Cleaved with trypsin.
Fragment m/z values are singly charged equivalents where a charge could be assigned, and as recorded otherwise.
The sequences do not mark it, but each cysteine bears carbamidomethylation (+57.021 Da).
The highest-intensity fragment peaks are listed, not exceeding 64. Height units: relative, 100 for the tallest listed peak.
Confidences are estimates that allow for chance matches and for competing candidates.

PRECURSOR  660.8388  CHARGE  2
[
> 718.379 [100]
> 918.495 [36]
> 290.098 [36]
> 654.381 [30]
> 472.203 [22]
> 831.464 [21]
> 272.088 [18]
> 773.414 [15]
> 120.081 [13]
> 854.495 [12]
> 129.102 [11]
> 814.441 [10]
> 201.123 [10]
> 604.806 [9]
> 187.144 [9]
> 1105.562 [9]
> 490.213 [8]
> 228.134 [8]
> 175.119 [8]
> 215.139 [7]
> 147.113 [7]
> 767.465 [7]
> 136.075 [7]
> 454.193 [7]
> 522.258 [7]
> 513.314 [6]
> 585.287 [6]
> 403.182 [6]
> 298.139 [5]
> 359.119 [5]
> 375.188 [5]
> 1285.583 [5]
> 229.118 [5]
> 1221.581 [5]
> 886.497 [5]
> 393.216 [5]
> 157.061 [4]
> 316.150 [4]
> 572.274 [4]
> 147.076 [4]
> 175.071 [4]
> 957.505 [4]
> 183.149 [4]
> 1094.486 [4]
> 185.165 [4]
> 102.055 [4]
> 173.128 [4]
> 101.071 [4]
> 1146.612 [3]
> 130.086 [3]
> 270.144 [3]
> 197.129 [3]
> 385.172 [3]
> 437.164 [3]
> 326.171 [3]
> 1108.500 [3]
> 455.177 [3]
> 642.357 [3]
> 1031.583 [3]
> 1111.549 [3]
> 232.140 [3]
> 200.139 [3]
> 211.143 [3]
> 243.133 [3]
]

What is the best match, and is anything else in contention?
SSDLSLPVEM(+15.99)VK (99%)

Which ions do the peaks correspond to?
102.055 [Imm-E], 129.102 [y(1)-H2O], 130.086 [y(1)-NH3], 147.076 [a(2)], 147.113 [y(1)], 157.061 [b(2)-H2O], 173.128 [internal-LS-CO], 175.071 [b(2)], 183.149 [internal-LP-CO], 197.129 [internal-PV], 201.123 [internal-LS], 211.143 [internal-LP], 229.118 [internal-DL], 272.088 [b(3)-H2O], 290.098 [b(3)], 298.139 [internal-SDL-H2O], 316.150 [internal-SDL], 326.171 [internal-PVE], 375.188 [a(4)], 385.172 [b(4)-H2O], 393.216 [y(3)], 403.182 [b(4)], 472.203 [b(5)-H2O], 490.213 [b(5)], 522.258 [y(4)], 572.274 [internal-PVEM(+15.99)V], 585.287 [b(6)-H2O], 654.381 [y(6)-CH4SO], 718.379 [y(6)], 767.465 [y(7)-CH4SO], 814.441 [y(7)-NH3], 831.464 [y(7)], 854.495 [y(8)-CH4SO], 918.495 [y(8)], 1031.583 [y(9)], 1146.612 [y(10)]

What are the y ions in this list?
y1, y3, y4, y6, y7, y8, y9 and y10.

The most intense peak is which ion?
m/z 718.379 is assigned as y(6), that is, the last 6 residues (PVEMVK), charge 1+.